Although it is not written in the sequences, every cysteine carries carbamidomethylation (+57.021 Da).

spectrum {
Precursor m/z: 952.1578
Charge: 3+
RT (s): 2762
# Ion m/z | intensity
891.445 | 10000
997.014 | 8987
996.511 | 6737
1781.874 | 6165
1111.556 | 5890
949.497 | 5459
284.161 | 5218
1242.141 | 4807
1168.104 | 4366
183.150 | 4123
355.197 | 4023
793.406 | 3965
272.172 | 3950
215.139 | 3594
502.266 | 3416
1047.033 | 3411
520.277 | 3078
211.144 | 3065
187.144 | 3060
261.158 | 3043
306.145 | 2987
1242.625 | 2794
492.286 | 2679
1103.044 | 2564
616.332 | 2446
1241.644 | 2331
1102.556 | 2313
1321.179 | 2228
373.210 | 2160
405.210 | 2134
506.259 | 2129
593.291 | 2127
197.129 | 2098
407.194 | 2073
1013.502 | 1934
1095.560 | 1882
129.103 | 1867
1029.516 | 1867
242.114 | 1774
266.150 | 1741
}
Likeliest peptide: unidentified
Measured neutral mass: 2853.452 Da

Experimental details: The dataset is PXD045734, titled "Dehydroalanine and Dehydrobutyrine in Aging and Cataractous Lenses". The sample is from Homo sapiens. The study quantifies dehydroalanine and dehydrobutyrine modifications on human lens proteins as a function of donor age and age-related nuclear cataract. Lenses from donors of different age groups, with or without cataract, were dissected into regions and fractionated by solubility before label-free proteomics. Recorded for this sample: material: lens fiber cells; extract: urea-insoluble fraction. Digest: trypsin. Note that the data were acquired on Q Exactive with HCD fragmentation.